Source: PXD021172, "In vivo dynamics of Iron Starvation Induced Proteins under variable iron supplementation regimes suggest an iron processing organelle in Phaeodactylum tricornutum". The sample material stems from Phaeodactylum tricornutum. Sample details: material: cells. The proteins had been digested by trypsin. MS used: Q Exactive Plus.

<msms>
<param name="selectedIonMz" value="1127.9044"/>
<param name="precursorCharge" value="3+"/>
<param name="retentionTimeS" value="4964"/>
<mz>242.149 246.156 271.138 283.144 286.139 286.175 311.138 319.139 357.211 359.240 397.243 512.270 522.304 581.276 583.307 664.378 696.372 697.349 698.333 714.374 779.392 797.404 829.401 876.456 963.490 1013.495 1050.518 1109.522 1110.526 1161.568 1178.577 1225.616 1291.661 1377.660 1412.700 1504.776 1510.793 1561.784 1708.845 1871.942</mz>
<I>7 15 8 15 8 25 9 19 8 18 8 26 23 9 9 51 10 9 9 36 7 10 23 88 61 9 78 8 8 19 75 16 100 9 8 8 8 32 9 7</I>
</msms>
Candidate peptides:
1. TALASGNVDPSLVDAVYFGNVIQSSPDAAYLAR	0.99
Mods: none
Elemental formula: C150H233N39O50
Explained intensity: 93%
From protein: Acetyl-CoA C-acyltransferase (PHATRDRAFT_45947, B7FZ92)
Position in protein: 41-73
Observed mass: 3380.691 Da
Residues the ladder does not order: T1-L3, S5-V8, P10-S11, L12-V16, N20-V21, A32-R33
Ion assignments: 242.149: internal-IQ | 246.156: y2 | 271.138: internal-GNV | 283.144: internal-YF-CO | 286.139: internal-VDA | 286.175: b3 | 311.138: internal-YF | 319.139: internal-FGN | 357.211: b4 | 359.240: y3 | 397.243: internal-PSLV | 512.270: internal-PSLVD | 522.304: y4 | 581.276: y11-NH3++ | 583.307: internal-PSLVDA | 664.378: y6 | 696.372: b8-H2O | 697.349: b8-NH3 | 714.374: b8 | 779.392: y7 | 829.401: b9 | 876.456: y8 | 963.490: y9 | 1013.495: b11 | 1050.518: y10 | 1161.568: y11-NH3 | 1178.577: y11 | 1291.661: y12 | 1504.776: y14 | 1510.793: b16 | 1561.784: y15 | 1708.845: y16 | 1871.942: y17